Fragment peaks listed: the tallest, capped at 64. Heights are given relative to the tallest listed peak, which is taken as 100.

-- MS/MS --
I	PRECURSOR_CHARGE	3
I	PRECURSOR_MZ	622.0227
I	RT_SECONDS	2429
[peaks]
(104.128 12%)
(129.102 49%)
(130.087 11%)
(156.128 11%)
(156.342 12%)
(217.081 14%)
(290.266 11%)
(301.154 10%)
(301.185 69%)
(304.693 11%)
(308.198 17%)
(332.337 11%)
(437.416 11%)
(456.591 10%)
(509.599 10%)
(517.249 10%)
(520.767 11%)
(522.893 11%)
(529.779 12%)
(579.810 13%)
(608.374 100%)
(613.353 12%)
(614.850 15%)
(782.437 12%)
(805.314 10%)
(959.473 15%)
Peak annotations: y1-H2O 129.102, y1-NH3 130.087, b2 217.081, y3 301.185, y6^2 304.693, internal PPL 308.198, b9-H2O^2 520.767, b9^2 529.779, y6 608.374, b14^2 782.437, b8 959.473
Sequence: SELERESKVVVPPLPGK
Match confidence: 90%
Not ruled out: none
Modified residues: none
Formula: C83H142N22O26
Theoretical neutral mass: 1863.0466 Da
Mass error: -0.2 ppm
Backbone bonds with an ion: 5 of 16
Protein match: Sorting nexin-3 (SNX3, O60493)
Position in protein: 79-95
Organism: Homo sapiens
Measured neutral mass: 1863.046 Da
Order not fixed by the main ion series: S1-E2, L3-K8, P12-L14, P15-K17

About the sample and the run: Source species: Homo sapiens. The proteins were cleaved with trypsin. The measurements were made on Q Exactive HF.